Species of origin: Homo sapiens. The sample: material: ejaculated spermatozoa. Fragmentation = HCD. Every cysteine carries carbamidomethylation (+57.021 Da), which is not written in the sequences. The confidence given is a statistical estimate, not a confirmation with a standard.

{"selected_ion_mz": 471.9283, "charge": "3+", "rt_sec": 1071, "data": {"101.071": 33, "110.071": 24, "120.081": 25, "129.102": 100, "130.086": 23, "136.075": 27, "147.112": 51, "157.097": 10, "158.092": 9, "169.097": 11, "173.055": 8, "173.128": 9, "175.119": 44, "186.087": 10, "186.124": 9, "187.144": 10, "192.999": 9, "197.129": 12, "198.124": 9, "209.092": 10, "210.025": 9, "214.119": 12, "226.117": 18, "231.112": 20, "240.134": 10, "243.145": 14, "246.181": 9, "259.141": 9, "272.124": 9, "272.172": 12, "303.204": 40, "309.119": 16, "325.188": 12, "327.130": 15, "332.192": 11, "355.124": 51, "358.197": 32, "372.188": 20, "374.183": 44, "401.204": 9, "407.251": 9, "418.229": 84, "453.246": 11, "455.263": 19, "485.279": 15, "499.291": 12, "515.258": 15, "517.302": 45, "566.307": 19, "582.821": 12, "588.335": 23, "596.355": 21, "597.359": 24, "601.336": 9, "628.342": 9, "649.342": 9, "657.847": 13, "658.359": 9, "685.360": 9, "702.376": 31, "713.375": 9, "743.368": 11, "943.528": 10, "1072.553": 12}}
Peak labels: y1 at 147.112, y2 at 246.181, y3 at 303.204, y4 at 418.229, y5 at 517.302, y6 at 588.335, y7 at 702.376, y9 at 943.528, y10 at 1072.553, y12(2+) at 657.847, b2 at 214.119, y1-H2O at 129.102, y1-NH3 at 130.086, y4-NH3 at 401.204, y7-NH3 at 685.360, y12-NH3(2+) at 649.342, b3-NH3 at 325.188, b4-H2O at 453.246, a2 at 186.124, int(VN[+0.9840]G) at 272.124, int(NKE) at 372.188, immonium Q at 101.071
Proposed peptide: VNKEIQNAVN[+0.9840]GVK
Certainty: firm
Other contenders: none
Theoretical neutral mass: 1412.7623 Da
Precursor mass error: +0.5 ppm
Share of listed intensity explained: 46%
Cleavages seen: 11 of 12
Protein match: Clusterin (CLU, P10909)
Position in protein: 42-54
Protein's organism: Homo sapiens